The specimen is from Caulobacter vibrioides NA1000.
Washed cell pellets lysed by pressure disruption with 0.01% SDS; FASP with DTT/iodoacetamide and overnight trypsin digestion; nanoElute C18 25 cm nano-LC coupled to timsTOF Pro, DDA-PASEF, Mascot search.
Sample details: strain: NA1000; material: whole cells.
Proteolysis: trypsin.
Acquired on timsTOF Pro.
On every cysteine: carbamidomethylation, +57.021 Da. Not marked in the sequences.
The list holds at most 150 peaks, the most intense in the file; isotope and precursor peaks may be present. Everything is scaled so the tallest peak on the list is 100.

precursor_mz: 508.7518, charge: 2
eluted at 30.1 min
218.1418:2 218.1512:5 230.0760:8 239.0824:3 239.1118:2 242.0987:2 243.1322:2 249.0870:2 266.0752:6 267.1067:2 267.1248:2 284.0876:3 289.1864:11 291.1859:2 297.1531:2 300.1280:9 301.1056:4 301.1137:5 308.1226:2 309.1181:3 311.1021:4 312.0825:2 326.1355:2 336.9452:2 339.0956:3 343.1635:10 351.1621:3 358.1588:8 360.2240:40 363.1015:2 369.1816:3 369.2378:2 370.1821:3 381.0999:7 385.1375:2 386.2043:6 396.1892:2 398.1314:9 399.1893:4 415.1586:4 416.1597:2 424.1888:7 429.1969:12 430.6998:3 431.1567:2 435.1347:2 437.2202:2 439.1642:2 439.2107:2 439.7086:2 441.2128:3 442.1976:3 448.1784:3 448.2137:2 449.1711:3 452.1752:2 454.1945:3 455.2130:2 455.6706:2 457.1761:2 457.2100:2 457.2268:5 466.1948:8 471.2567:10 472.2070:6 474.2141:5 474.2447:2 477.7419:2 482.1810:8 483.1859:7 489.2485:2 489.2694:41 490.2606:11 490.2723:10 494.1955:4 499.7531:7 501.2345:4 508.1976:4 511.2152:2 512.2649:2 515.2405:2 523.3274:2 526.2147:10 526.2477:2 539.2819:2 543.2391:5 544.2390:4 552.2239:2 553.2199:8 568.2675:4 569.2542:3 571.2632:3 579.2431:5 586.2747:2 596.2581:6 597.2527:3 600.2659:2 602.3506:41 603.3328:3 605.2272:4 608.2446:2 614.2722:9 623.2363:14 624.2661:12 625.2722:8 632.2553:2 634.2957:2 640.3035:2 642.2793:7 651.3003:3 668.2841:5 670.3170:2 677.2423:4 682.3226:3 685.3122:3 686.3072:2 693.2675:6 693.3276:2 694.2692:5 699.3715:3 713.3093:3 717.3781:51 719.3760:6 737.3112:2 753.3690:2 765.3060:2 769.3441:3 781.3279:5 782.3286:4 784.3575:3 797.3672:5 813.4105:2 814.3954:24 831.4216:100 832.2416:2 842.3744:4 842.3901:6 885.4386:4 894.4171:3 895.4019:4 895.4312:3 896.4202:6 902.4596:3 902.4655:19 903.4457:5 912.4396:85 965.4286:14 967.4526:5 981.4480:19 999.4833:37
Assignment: NANDLEAAAK
ID confidence: tentative, 50%
Other possibilities: NANDIEAAAK [tentative, 50%]
What each peak is for the first candidate: 218.1512 y2, 230.0760 int(ND), 243.1322 int(LE), 289.1864 y3, 300.1280 b3, 301.1137 int(AND), 343.1635 int(NDL), 358.1588 int(DLE), 360.2240 y4, 398.1314 b4-NH3, 415.1586 b4, 416.1597 b4 13C, 429.1969 int(DLEA), 471.2567 y5-H2O, 472.2070 int(NDLE), 489.2694 y5, 490.2723 y5 13C, 499.7531 parent-H2O(2+), 511.2152 b5-NH3, 602.3506 y6, 699.3715 y7-H2O, 717.3781 y7, 813.4105 y8-H2O, 814.3954 y8-NH3, 831.4216 y8, 885.4386 y9-NH3, 902.4596 y9